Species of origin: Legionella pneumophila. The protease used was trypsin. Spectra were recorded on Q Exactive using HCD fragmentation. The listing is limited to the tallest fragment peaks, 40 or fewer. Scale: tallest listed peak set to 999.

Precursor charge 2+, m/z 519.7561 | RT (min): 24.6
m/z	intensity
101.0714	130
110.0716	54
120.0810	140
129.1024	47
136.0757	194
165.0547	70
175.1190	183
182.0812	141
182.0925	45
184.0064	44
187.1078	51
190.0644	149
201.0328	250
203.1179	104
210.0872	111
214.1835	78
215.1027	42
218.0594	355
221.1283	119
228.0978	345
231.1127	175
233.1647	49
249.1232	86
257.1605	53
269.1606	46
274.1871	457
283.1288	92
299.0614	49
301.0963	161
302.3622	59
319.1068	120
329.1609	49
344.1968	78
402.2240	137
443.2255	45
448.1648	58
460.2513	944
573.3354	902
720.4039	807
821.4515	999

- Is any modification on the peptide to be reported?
  Yes. Mods: carbamidomethylation on C2.

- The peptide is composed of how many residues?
  9 residues long.

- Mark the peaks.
  y1 +R (175.1190) | y2 +V (274.1871) | y4 +GE (460.2513) | y5 +L (573.3354) | y6 +F (720.4039) | y7 +T (821.4515) | b2 +GC[+57.0215] (218.0594) | b3 +T (319.1068) | y2-NH3 (257.1605) | y4-NH3 (443.2255) | y7-H2O++ (402.2240) | b3-H2O (301.0963) | b4-H2O (448.1648) | a2 (190.0644) | TF-CO internal (221.1283) | TF-H2O internal (231.1127) | TF internal (249.1232) | imm(F) (120.0810)

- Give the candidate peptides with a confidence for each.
  GC[+57.0215]TFLGEVR, probability 99%

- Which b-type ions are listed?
  b2 and b3.

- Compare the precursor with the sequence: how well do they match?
  m/z calculated: 519.7555. Resulting error: +1.2 ppm.

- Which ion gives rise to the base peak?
  The signal at m/z 821.4515 is annotated y7: the last 7 residues (TFLGEVR), charge 1+.

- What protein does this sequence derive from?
  Putative outer membrane lipoprotein (lpg1026, Q5ZWQ9), residues 45 to 53.